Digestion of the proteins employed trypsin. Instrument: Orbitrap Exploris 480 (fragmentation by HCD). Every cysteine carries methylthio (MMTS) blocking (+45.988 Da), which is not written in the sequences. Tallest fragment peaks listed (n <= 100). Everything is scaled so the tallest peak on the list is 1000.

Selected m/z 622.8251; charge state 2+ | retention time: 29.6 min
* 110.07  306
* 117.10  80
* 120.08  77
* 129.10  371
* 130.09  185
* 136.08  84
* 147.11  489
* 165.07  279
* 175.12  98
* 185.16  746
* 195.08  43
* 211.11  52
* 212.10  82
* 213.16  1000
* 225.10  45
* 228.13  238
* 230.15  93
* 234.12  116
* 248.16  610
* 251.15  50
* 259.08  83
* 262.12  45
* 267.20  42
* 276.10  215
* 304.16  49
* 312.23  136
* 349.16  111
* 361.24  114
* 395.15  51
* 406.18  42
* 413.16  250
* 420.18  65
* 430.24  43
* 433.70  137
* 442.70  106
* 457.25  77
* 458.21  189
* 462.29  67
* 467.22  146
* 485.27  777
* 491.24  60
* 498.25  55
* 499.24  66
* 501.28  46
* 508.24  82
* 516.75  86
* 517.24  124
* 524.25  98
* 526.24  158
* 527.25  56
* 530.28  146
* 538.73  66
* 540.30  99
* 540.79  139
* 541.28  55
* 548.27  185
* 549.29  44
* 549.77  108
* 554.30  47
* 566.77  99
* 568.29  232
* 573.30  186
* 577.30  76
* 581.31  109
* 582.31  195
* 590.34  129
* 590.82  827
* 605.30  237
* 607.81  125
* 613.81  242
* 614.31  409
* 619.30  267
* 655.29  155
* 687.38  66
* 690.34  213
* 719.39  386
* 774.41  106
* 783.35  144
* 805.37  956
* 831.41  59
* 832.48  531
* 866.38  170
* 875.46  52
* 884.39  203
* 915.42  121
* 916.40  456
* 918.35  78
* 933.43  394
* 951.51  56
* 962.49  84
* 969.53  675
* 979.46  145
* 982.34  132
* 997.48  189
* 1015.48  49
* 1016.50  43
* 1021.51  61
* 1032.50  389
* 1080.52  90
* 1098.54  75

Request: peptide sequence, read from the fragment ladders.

The precursor has m/z 622.8251 and charge 2+, which gives a neutral mass of 1243.636 Da.

y series (read from the C-terminus; start 19.018, water plus a proton):
y1 147.11: +128.09 = K
y2 248.16: +101.05 = T
y3 361.24: +113.08 = L/I
y4 462.29: +101.05 = T
y6 719.39: +257.10 = a gap consistent with A + W, or E + Q
y7 832.48: +113.09 = L/I
y8 969.53: +137.05 = H
Intact peptide (MH+) less the final y ion: 275.11 = a gap consistent with F + Q, or K + M(+15.99), or M(+15.99) + Q

b fragments, read from the N-terminus, starting with one proton (1.007):
b2 276.10: +275.09 = a gap consistent with M(+15.99) + Q
b3 413.16: +137.06 = H
b4 526.24: +113.08 = L/I
b5 655.29: +129.05 = E
b6 783.35: +128.06 = Q
b7 884.39: +101.04 = T
b8 997.48: +113.09 = L/I
Subtracting water and the last b ion from MH+: 229.15 = a gap consistent with K + T

Putting the steps together: {275.09}HLEQTLTK. This is not a full sequence. L = Leu or Ile.

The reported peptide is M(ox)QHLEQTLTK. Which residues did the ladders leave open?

M(ox)Q accounts for the 275.09 gap (calc. 275.094).
Its calculated mass is 1243.623 Da, and the precursor gives 1243.636.

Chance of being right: 0.90
Ions assigned: parent-CH4SO++ (590.82); y8++ (485.27); y8 (969.53); y2 (248.16); y7 (832.48); y1 (147.11); parent-NH3++ (614.31); y6 (719.39); y1-H2O (129.10); immonium H (110.07); b3 (413.16); parent-H2O++ (613.81); b2 (276.10); b7 (884.39); b8 (997.48); y1-NH3 (130.09); b7-H2O (866.38); b4 (526.24); b5 (655.29); b8-H2O (979.46); b6 (783.35); y9-NH3++ (540.79); b7-H2O++ (433.70); y3 (361.24); b3-CH4SO (349.16); b9++ (549.77); b7++ (442.70); y9-H2O++ (540.30); y2-H2O (230.15); b9-H2O (1080.52); b2-NH3 (259.08); b2-CH4SO (212.10); y4 (462.29); b8++ (499.24); b3-H2O (395.15); int. HL (251.15)